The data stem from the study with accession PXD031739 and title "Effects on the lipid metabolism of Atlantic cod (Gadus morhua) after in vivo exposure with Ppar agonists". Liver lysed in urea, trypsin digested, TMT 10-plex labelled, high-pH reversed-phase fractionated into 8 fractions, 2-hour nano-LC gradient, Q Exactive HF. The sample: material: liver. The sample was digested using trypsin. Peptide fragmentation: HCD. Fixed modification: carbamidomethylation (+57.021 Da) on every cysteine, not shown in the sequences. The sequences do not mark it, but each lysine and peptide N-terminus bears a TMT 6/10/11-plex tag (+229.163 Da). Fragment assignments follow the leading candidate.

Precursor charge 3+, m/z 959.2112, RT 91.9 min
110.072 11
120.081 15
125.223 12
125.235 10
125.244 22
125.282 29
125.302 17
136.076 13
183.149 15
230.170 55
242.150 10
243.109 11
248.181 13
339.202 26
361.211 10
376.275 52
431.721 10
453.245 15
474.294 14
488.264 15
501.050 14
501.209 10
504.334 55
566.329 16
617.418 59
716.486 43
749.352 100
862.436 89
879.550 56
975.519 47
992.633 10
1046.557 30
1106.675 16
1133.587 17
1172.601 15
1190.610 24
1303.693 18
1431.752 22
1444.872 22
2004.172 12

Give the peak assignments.
376.275: y1 +K, 504.334: y2 +Q, 617.418: y3 +I, 716.486: y4 +V, 879.550: y5 +Y, 992.633: y6 +L, 1106.675: y7 +N, 1444.872: y10 +PLQ, 361.211: b1 +M, 474.294: b2 +I, 749.352: b4 +CD, 862.436: b5 +I, 975.519: b6 +I, 1046.557: b7 +A, 1133.587: b8 +S, 1190.610: b9 +G, 1303.693: b10 +I, 1431.752: b11 +Q, 1172.601: b9-H2O, 242.150: internal IQ, 243.109: internal QN, 339.202: internal IQP, 453.245: internal PLQN, 566.329: internal PLQNL, 136.076: Y immonium, 230.170: whole tag

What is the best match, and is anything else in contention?
MICDIIASGIQPLQNLYVIQK, probability 0.99